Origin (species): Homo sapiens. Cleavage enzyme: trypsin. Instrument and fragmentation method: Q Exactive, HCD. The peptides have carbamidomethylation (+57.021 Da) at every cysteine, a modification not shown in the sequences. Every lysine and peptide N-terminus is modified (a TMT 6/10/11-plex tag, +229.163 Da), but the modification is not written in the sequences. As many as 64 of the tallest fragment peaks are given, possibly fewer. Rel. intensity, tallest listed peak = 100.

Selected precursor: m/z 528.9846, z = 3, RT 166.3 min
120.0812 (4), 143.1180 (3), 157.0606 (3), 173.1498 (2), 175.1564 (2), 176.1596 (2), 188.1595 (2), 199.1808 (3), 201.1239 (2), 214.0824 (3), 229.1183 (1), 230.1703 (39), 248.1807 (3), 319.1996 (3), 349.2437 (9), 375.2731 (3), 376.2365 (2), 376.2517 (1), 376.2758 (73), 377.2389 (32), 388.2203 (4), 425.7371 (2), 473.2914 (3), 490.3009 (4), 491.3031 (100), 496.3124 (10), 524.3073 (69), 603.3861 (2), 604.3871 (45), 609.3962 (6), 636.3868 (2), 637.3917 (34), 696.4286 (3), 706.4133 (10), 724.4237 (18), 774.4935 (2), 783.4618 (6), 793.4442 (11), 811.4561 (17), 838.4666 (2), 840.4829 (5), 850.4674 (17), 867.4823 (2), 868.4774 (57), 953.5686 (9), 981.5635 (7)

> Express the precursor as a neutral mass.
(m/z − 1.00728) × 3 = 1583.932 Da.

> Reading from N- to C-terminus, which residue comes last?
Residue: lysine (K).

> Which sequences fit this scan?
FFLSSGLIDK
Match probability: 99%
Other contenders: -

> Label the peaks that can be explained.
imm(F) = 120.0812, int. LS = 201.1239, int. ID = 229.1183, whole tag = 230.1703, a(1) = 349.2437, y(1) = 376.2758, b(1) = 377.2389, y(2)-H2O = 473.2914, y(2) = 491.3031, a(2) = 496.3124, b(2) = 524.3073, y(3) = 604.3871, a(3) = 609.3962, b(3) = 637.3917, a(4) = 696.4286, b(4)-H2O = 706.4133, b(4) = 724.4237, y(5) = 774.4935, a(5) = 783.4618, b(5)-H2O = 793.4442, b(5) = 811.4561, a(6) = 840.4829, b(6)-H2O = 850.4674, b(6) = 868.4774, a(7) = 953.5686, b(7) = 981.5635